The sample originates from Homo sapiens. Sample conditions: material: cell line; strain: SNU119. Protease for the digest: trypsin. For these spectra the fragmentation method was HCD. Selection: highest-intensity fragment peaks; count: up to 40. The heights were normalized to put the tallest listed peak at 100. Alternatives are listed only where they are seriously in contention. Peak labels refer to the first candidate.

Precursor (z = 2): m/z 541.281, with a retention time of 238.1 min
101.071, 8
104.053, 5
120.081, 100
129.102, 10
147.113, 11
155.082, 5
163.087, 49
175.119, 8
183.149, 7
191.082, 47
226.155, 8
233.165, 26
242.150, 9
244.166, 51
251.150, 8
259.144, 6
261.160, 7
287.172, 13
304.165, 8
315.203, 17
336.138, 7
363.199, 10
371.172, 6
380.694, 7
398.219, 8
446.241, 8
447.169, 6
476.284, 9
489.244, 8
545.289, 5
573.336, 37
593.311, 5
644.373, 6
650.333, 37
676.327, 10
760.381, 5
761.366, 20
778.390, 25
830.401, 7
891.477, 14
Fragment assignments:
| m/z | ion |
|---|---|
| 101.071 | immonium Q |
| 104.053 | immonium M |
| 120.081 | immonium F |
| 129.102 | y1-H2O |
| 147.113 | y1 |
| 163.087 | a1 |
| 191.082 | b1 |
| 226.155 | y2-H2O |
| 242.150 | LQ internal |
| 244.166 | y2 |
| 304.165 | b2 |
| 315.203 | y3 |
| 336.138 | GFM internal |
| 446.241 | y4 |
| 489.244 | b4 |
| 593.311 | y5 |
| 650.333 | y6 |
| 761.366 | y7-NH3 |
| 778.390 | y7 |
| 891.477 | y8 |
Possible peptides:
- [Carbamyl]-FLQGFMAPK (high, 99%)
Modifications: carbamylation on the N-terminus
Molecular formula: C51H76N12O12S
Monoisotopic mass: 1080.5426 Da
Matched intensity: 70%
Bonds covered: 8 of 8
Order not shown by the fragments: none